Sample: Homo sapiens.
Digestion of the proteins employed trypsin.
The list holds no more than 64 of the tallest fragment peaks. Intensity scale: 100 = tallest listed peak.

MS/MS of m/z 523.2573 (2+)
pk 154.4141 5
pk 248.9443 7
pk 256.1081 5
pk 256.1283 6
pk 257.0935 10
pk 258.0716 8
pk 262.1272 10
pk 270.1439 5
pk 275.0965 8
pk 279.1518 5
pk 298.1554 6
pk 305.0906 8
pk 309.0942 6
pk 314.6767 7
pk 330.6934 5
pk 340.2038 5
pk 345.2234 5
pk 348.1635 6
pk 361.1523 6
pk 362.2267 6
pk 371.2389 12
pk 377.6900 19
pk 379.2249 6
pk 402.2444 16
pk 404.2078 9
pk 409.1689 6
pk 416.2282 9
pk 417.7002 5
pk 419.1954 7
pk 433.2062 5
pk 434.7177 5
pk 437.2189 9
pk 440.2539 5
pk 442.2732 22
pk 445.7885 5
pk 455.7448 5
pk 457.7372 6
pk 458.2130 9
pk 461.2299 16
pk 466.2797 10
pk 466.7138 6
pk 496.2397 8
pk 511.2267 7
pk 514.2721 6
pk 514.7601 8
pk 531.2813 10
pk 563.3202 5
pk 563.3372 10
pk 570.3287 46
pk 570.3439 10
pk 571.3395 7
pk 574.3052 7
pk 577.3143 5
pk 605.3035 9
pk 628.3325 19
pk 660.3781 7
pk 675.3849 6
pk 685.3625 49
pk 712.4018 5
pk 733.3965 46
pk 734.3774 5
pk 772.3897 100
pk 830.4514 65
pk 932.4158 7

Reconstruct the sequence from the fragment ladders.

Taking the precursor at m/z 523.2573 with its charge of 2+, we get a neutral mass of 1044.500 Da.

Reading the y ions from the C-terminus, with water plus a proton (19.018) as the start:
y ion 345.2234: +326.2056 = a gap, not read here
y ion 402.2444: +57.0210 = G
y ion 531.2813: +129.0369 = E
y ion 628.3325: +97.0512 = P
y ion 685.3625: +57.0300 = G
y ion 772.3897: +87.0272 = S
y ion 932.4158: +160.0261 = C(+57.02)
From the end of the y ladder to the whole peptide (MH+): 113.09 = L/I

Putting the steps together: LC[Carbamidomethyl]SGPEG<gap 326.2056>. This is not a full sequence. Read L as L or I.

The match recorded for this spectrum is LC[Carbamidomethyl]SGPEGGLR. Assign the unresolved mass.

GLR accounts for the 326.2056 gap (calc. 326.207).
Calculated mass 1044.502 Da; observed 1044.500 Da.

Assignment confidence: 99%
Interpreted peaks:
772.3897  y8+
685.3625  y7+
377.6900  y8-H2O++
628.3325  y6+
402.2444  y4+
531.2813  y5+
305.0906  int. C[Carbamidomethyl]SG
932.4158  y9+
314.6767  y6++
361.1523  b3+
466.7138  y9++
256.1081  b2-H2O+
345.2234  y3+